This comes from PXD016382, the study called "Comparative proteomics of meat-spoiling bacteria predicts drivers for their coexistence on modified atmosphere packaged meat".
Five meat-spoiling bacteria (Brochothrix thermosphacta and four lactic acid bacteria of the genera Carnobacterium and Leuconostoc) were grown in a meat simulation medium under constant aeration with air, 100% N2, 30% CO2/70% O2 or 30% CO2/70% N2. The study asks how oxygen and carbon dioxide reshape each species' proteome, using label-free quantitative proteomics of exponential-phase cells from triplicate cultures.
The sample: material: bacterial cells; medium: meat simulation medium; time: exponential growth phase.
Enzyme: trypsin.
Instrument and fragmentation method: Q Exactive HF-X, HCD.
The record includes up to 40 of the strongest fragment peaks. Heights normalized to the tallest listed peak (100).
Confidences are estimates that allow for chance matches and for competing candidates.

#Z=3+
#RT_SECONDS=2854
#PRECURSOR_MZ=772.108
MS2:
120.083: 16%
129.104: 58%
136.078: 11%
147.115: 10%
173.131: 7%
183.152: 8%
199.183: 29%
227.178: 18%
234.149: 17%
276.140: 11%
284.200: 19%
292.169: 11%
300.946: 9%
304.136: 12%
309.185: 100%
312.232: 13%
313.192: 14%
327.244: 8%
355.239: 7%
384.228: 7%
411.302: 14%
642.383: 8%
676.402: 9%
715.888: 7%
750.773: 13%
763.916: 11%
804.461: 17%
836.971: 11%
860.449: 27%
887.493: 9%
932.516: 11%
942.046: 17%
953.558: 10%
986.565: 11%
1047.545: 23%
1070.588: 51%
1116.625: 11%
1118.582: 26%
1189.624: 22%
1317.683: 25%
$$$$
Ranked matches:
- GVM[Oxidation]KPIPTLYKPLPSVDIDSK, probable
Modified residues: oxidation on M3
Molecular formula: C106H176N24O31S
Calculated monoisotopic mass: 2313.2654 Da
Explained intensity: 36%
Bond coverage: 9 of 20
From protein: Chorismate synthase (aroC, A0A2R8A3T9)
Protein positions: 308-328
Neutral mass: 2313.302 Da
Residues whose order the peaks leave open: G1-M3, P5-I6, P7-L9, P12-L13, P14-D19
Fragment matches:
129.10  a2
1070.59  y10
860.45  y8
942.05  y17(2+)
234.15  y2
750.77  precursor-CH4SO(3+)
304.14  b3
836.97  y15(2+)
276.14  a3
136.08  Imm-Y
1116.63  b10
147.12  y1
953.56  b9
Looks chimeric with: ILGAAADQGASLSEIK [z=2] - b2 227.18, b3 284.20, b4 355.24, y8 804.46, y9 932.52, y10 1047.55, y11 1118.58, y12 1189.62, y14 1317.68